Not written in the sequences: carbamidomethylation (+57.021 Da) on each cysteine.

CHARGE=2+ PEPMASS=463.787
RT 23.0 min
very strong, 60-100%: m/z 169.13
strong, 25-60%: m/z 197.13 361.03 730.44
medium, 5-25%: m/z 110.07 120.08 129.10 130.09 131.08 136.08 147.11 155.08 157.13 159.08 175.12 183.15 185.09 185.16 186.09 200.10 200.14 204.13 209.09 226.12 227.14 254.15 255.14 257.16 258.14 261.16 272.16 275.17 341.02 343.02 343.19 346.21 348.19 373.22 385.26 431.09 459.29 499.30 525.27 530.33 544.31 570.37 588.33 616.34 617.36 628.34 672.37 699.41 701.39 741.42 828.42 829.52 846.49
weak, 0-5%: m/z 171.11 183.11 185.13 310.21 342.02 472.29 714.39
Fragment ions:
* 147.11 = y1 +K
* 275.17 = y2 +Q
* 346.21 = y3 +A
* 459.29 = y4 +I
* 530.33 = y5 +A
* 617.36 = y6 +S
* 730.44 = y7 +L
* 829.52 = y8 +V
* 197.13 = b2 +PV
* 310.21 = b3 +L
* 129.10 = y1-H2O
* 130.09 = y1-NH3
* 257.16 = y2-H2O
* 258.14 = y2-NH3
* 169.13 = a2
* 254.15 = int LSA-H2O
* 272.16 = int LSA
Ranked matches:
1) PVLSAIAQK 0.99
PTMs: none
Intensity explained: 46%
Bonds covered: 8 of 8
Cleavage: one end was not made by the enzyme

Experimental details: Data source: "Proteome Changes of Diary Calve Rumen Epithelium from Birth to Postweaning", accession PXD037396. Species: Bos taurus. Recorded for this sample: strain: Holstein; material: rumen epithelium. Digested with trypsin. Mass spectrometer Q Exactive HF, fragmentation HCD.